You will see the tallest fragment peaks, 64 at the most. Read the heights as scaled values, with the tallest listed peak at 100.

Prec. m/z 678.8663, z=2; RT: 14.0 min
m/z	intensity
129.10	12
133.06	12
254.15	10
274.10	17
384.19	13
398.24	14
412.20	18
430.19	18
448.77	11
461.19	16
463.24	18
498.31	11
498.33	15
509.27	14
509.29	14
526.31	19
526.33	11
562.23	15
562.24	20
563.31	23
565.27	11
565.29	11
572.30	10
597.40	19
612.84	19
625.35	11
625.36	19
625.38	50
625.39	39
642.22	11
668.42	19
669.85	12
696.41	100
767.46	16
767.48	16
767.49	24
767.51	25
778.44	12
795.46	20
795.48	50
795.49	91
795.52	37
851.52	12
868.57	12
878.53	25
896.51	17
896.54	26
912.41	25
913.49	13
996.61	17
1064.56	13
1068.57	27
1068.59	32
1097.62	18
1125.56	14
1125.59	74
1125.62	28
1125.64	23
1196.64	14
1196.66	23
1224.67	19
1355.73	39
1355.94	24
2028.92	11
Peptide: RQGAIVAVTGDGVN, 0.99
Elemental formula: C56H97N19O20 | Theoretical neutral mass: 1355.7157 Da | Precursor error: +1.7 ppm | Share of listed intensity explained: 46% | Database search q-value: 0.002 | Neutral mass: 1355.718 Da | Residues whose order the peaks leave open: R1-I5, G10-D11
Peak identities:
mz,ion
133.06,y1 +N
461.19,y5
562.24,y6 +T
526.31,b5
625.38,b6 +V
696.41,b7 +A
795.48,b8 +V
398.24,b8²⁺
896.54,b9 +T
448.77,b9²⁺
1068.57,b11 +GD
1125.59,b12 +G
563.31,b12²⁺
1224.67,b13 +V
612.84,b13²⁺
509.29,b5-NH3
778.44,b8-NH3
878.53,b9-H2O
498.31,a5
668.42,a7
767.49,a8
1097.62,a12
1196.66,a13
669.85,p-H2O²⁺
274.10,int TGD

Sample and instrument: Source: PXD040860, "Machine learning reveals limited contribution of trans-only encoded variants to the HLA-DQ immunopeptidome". organism=Homo sapiens. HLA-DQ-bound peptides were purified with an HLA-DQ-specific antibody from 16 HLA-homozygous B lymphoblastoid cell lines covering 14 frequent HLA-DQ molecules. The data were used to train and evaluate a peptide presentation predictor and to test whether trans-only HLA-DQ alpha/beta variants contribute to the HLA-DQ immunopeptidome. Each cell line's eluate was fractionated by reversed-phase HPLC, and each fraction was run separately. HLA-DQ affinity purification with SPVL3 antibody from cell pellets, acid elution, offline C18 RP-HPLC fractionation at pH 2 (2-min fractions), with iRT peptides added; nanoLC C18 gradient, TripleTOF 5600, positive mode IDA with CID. Recorded for this sample: run type: fraction series; strain: IHW09023; material: HLA-homozygous B lymphoblastoid cells; medium: RPMI with 15% fetal bovine serum and sodium pyruvate; extract: HLA-DQ-bound peptides (SPVL3 antibody affinity eluate); fraction: RP-HPLC fraction 18. The spectra come from peptides that were not subjected to protease digestion. Mass spectrometer: TripleTOF 5600.